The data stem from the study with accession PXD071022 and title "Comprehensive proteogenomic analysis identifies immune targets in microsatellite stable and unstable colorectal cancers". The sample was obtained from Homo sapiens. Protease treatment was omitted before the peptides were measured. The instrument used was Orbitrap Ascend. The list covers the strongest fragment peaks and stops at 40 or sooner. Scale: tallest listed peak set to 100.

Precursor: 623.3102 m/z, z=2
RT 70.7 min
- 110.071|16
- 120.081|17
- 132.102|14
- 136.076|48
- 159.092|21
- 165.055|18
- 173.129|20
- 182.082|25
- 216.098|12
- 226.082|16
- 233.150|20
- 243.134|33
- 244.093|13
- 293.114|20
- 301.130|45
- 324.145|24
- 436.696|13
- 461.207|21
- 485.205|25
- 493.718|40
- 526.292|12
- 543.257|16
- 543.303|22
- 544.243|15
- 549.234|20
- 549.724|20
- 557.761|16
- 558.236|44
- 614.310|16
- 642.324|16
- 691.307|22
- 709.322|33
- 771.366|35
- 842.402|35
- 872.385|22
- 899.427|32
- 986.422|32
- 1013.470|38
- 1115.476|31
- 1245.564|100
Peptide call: YHLEVEAGNTL (0.99)
Molecular formula: C55H84N14O19 | Precursor mass error: +1.7 ppm | Bonds covered: 8 of 10 | Protein's organism: Homo sapiens | Neutral mass: 1244.606 Da
Peak labels:
  110.071 imm H
  132.102 y1
  136.076 imm Y
  233.150 y2
  301.130 b2
  543.257 b4
  557.761 b10 2+
  614.310 precursor-H2O 2+
  642.324 b5
  771.366 b6
  842.402 b7
  899.427 b8
  1013.470 b9
Likely interfering peptide: WHHTFYNEL (2+), giving b2 324.145, b3 461.207, b5 709.322, b6 872.385, b7 986.422, b8 1115.476